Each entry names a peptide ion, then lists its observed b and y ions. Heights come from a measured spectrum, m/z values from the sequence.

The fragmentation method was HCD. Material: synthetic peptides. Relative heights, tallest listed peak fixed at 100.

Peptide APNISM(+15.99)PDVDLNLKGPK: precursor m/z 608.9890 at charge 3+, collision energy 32
147.113 4 y(1)+
169.097 22 b(2)+
244.166 9 y(2)+
283.140 25 b(3)+
301.187 37 y(3)+
328.708 6 y(6)++
385.250 27 y(7)++
396.224 23 b(4)+
429.282 18 y(4)+
442.764 15 y(8)++
483.256 12 b(5)+
492.298 23 y(9)++
542.366 19 y(5)+
549.811 2 y(10)++
598.338 100 y(11)++
630.292 49 b(6)+
656.409 53 y(6)+
671.855 16 y(12)++
715.371 43 y(13)++
762.890 2 b(14)++
769.493 40 y(7)+
771.913 18 y(14)++
828.935 24 y(15)++
842.371 20 b(8)+
877.461 7 y(16)++
884.520 88 y(8)+
941.440 2 b(9)+
983.588 34 y(9)+
1056.467 12 b(10)+
1098.615 9 y(10)+
1195.668 72 y(11)+
1429.736 2 y(13)+

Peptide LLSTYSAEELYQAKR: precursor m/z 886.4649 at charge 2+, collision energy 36
175.119 33 y(1)+
227.175 39 b(2)+
303.214 7 y(2)+
314.207 11 b(3)+
374.251 10 y(3)+
502.310 18 y(4)+
597.809 5 y(10)++
665.373 32 y(5)+
679.341 2 y(11)++
773.381 2 y(13)++
778.457 36 y(6)+
907.500 39 y(7)+
994.473 2 b(9)+
1036.542 48 y(8)+
1107.557 50 b(10)+
1107.579 50 y(9)+
1194.611 100 y(10)+
1357.675 38 y(11)+
1458.722 13 y(12)+
1545.754 24 y(13)+

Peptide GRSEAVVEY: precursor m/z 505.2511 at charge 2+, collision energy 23
182.081 59 y(1)+
300.659 3 b(6)++
311.124 17 y(2)+
350.193 12 b(7)++
410.192 8 y(3)+
414.714 16 b(8)++
501.242 4 b(5)+
600.310 56 b(6)+
699.378 100 b(7)+
828.421 89 b(8)+

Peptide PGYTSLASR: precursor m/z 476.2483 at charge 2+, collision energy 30
155.081 61 b(2)+
175.119 15 y(1)+
262.151 4 y(2)+
318.145 24 b(3)+
333.188 11 y(3)+
399.211 3 y(7)++
419.193 7 b(4)+
446.272 12 y(4)+
506.225 2 b(5)+
533.304 40 y(5)+
634.352 66 y(6)+
797.415 47 y(7)+
854.437 100 y(8)+